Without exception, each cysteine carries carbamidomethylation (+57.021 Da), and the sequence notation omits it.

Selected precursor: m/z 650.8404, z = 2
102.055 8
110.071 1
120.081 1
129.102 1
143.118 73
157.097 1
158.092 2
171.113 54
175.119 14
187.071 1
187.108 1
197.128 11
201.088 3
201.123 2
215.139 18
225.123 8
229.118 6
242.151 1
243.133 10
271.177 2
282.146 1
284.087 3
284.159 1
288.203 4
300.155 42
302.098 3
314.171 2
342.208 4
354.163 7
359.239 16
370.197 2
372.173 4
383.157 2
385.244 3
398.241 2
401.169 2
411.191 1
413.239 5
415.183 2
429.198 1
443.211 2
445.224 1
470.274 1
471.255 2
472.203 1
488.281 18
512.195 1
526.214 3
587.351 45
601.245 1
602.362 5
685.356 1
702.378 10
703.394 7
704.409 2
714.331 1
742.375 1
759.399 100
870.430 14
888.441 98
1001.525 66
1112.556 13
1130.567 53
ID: AVELEGDVEALR
ID confidence: 0.99
Not ruled out: n/a
Calculated monoisotopic mass: 1299.6670 Da | Mass error: -0.6 ppm | Share of listed intensity explained: 93% | Precursor neutral mass: 1299.666 Da | Residues the ladder does not order: A1-V2
Ions assigned:
102.055 8 imm E
110.071 1 unassigned
120.081 1 unassigned
129.102 1 unassigned
143.118 73 a2
157.097 1 unassigned
158.092 2 y1-17
171.113 54 b2
175.119 14 y1
187.071 1 int EG
187.108 1 unassigned
197.128 11 unassigned
201.088 3 int EA
201.123 2 int VE-28
215.139 18 int EL-28
225.123 8 int EL-18
229.118 6 int VE
242.151 1 unassigned
243.133 10 int EL
271.177 2 y2-17
282.146 1 b3-18
284.087 3 int EGD-18
284.159 1 unassigned
288.203 4 y2
300.155 42 b3
302.098 3 int EGD
314.171 2 int EAL
342.208 4 unassigned
354.163 7 int ELE-18
359.239 16 y3
370.197 2 unassigned
372.173 4 int ELE
383.157 2 unassigned
385.244 3 a4
398.241 2 unassigned
401.169 2 int EGDV
411.191 1 unassigned
413.239 5 b4
415.183 2 int LEGD
429.198 1 int ELEG
443.211 2 unassigned
445.224 1 unassigned
470.274 1 y4-18
471.255 2 y4-17
472.203 1 unassigned
488.281 18 y4
512.195 1 unassigned
526.214 3 unassigned
587.351 45 y5
601.245 1 unassigned
602.362 5 unassigned
685.356 1 y6-17
702.378 10 y6
703.394 7 unassigned
704.409 2 unassigned
714.331 1 b7
742.375 1 y7-17
759.399 100 y7
870.430 14 y8-18
888.441 98 y8
1001.525 66 y9
1112.556 13 y10-18
1130.567 53 y10

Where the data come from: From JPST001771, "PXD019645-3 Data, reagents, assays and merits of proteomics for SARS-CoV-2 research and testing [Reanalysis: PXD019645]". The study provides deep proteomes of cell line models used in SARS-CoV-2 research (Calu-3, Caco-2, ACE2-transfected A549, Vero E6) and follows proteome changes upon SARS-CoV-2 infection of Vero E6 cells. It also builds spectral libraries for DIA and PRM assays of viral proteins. Sample conditions: material: cells. Proteolysis was carried out with trypsin. Spectra from Orbitrap Fusion Lumos.